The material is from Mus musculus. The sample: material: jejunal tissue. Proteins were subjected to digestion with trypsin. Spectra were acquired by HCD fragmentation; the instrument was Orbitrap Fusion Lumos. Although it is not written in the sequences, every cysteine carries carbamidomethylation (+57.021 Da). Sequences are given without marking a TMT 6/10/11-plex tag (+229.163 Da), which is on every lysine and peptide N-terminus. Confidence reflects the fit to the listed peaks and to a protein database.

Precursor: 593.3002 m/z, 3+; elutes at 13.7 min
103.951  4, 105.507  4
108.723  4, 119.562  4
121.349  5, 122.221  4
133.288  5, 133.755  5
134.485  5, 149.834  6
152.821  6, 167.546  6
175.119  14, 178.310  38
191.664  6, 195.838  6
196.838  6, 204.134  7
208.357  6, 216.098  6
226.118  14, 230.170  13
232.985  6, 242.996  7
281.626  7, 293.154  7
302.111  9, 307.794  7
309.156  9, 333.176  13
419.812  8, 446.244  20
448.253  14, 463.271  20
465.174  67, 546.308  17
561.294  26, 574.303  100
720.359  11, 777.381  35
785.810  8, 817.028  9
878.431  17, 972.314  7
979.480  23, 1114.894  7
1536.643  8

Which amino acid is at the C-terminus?
Arginine, R.

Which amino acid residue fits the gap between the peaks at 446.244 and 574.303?
Observed difference: 128.059. Matching residue: glutamine (Q). Residue mass: 128.059.

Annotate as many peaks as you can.
- 175.119: y1
- 448.253: y4
- 720.359: y7
- 777.381: y8
- 878.431: y9
- 979.480: y10
- 446.244: b2
- 574.303: b3
- 546.308: a3
- 216.098: int TGG
- 230.170: intact tag

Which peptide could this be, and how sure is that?
1. SEQPQTTGGSQATTR: 0.99

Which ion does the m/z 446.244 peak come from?
m/z 446.244 corresponds to b2, i.e. the first 2 residues (SE), charge 1+.

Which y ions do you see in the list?
y1, y4, y7, y8, y9 and y10.